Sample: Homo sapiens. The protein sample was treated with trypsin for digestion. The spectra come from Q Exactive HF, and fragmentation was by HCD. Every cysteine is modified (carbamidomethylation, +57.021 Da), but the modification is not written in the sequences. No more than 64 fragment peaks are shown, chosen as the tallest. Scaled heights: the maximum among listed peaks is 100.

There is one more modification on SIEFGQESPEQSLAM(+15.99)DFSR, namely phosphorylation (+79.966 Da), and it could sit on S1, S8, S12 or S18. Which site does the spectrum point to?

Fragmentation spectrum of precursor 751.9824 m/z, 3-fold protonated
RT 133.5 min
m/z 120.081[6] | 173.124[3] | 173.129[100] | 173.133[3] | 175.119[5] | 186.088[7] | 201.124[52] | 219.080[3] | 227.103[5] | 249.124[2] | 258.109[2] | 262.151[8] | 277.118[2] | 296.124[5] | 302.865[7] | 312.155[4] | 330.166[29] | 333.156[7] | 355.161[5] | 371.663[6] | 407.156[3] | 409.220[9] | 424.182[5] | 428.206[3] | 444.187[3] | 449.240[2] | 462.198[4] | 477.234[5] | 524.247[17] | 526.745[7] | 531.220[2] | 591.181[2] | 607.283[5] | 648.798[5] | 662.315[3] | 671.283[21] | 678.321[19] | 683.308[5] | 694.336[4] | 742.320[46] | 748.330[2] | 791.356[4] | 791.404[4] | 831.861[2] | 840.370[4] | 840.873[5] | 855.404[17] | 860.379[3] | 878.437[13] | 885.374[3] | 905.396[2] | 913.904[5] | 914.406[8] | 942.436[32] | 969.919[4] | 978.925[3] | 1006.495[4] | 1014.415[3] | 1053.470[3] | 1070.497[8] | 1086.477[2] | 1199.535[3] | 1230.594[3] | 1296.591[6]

The peptide is SIEFGQES(+79.97)PEQSLAM(+15.99)DFSR; the site is S8. Evidence: y8+ at 942.436, y9+ at 1070.497 and y11+ at 1296.591. Fits S8. Does not fit S12. Placement on S8 fits b2+ at 201.124, b3+ at 330.166 and b4+ at 477.234; placement on S1 does not. Evidence: y5+ at 671.283, y6+ at 742.320 and y8+ at 942.436. Fits S8. Does not fit S18.

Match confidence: high, 99%
Peak annotations: 175.12 y1+; 262.15 y2+; 409.22 y3+; 524.25 y4+; 671.28 y5+; 742.32 y6+; 371.66 y6++; 855.40 y7+; 428.21 y7++; 942.44 y8+; 1070.50 y9+; 1199.54 y10+; 1296.59 y11+; 648.80 y11++; 201.12 b2+; 330.17 b3+; 477.23 b4+; 662.32 b6+; 791.36 b7+; 607.28 y5-CH4SO+; 678.32 y6-CH4SO+; 791.40 y7-CH4SO+; 878.44 y8-CH4SO+; 1006.50 y9-CH4SO+; 1053.47 y9-NH3+; 526.75 y9-H2O++; 683.31 y12-H3PO4++; 840.37 y15-H3PO4++; 913.90 y16-H3PO4++; 312.16 b3-H2O+; 860.38 b8-H3PO4+; 1086.48 b10-H3PO4+; 173.13 a2+; 449.24 a4+; 186.09 int GQ; 219.08 int AM(+15.99); 227.10 int PE; 249.12 int EF-CO; 258.11 int QE; 277.12 int EF; 333.16 int FGQ; 355.16 int PEQ; 462.20 int EFGQ; 120.08 imm. F; 840.87 y15-H3PO4++ M+1; 914.41 y16-H3PO4++ M+1